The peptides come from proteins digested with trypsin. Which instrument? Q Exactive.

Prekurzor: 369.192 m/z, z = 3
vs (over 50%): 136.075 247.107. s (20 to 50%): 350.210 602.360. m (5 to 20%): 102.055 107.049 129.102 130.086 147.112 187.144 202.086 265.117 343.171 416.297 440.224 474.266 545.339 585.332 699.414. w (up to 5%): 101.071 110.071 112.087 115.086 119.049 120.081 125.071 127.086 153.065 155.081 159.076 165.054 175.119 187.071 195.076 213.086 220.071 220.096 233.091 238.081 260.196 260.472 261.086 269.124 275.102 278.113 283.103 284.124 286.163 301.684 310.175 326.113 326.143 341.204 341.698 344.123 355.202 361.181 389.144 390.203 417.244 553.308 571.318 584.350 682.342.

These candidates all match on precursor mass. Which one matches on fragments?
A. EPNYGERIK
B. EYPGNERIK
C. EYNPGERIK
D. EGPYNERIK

The answer is C.

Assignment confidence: 99%
What each peak is: 102.055 [a1], 112.087 [immonium R-NH3], 127.086 [int. PG-CO], 129.102 [y1-H2O], 130.086 [y1-NH3], 136.075 [immonium Y], 147.112 [y1], 155.081 [int. PG], 159.076 [int. GE-CO], 187.071 [int. GE], 260.196 [y2], 265.117 [a2], 269.124 [int. NPG], 275.102 [b2-H2O], 278.113 [int. YN], 284.124 [int. PGE], 301.684 [y5(2+)], 341.204 [y6-H2O(2+)], 341.698 [y6-NH3(2+)], 343.171 [int. GER], 350.210 [y6(2+)], 389.144 [b3-H2O], 416.297 [y3], 440.224 [int. PGER], 545.339 [y4], 553.308 [int. PGERI], 584.350 [y5-H2O], 585.332 [y5-NH3], 602.360 [y5], 699.414 [y6]